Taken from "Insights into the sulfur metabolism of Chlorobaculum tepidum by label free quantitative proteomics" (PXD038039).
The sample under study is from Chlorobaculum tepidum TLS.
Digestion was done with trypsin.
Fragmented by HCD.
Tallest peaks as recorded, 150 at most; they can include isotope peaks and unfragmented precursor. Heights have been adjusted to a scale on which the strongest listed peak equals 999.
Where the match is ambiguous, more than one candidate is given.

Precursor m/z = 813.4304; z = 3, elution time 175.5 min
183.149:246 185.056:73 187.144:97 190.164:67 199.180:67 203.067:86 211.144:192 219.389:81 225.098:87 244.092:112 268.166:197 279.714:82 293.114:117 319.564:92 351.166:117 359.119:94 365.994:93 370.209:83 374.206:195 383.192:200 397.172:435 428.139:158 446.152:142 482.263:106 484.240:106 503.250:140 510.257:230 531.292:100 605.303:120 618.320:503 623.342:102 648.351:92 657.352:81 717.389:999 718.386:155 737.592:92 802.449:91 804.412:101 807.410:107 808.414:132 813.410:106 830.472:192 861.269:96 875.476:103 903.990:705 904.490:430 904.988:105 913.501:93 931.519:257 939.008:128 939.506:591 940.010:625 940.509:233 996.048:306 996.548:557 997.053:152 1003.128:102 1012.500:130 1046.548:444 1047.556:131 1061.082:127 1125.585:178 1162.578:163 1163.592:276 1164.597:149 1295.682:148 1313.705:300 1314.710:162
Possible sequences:
1) LLN(-nh3)GEIPIYEPGLDTIVSENLR (prob. 35%)
2) something unlisted (prob. 65%)
Interpreted peaks: a2 = 199.180 | internal-PGL = 268.166 | internal-PIY = 374.206 | internal-PGLD = 383.192 | internal-LN(-nh3)GE = 397.172 | a5 = 482.263 | internal-PGLDT = 484.240 | internal-PIYE = 503.250 | b5 = 510.257 | y4 = 531.292 | y5 = 618.320 | b6 = 623.342 | y12-H2O^2 = 648.351 | y12^2 = 657.352 | y6 = 717.389 | y6 iso1 = 718.386 | y7 = 830.472 | y8-H2O = 913.501 | y8 = 931.519 | b9 = 996.548 | y9 = 1046.548 | y9 iso1 = 1047.556 | b10 = 1125.585 | y12-H2O = 1295.682 | y12 = 1313.705 | y12 iso1 = 1314.710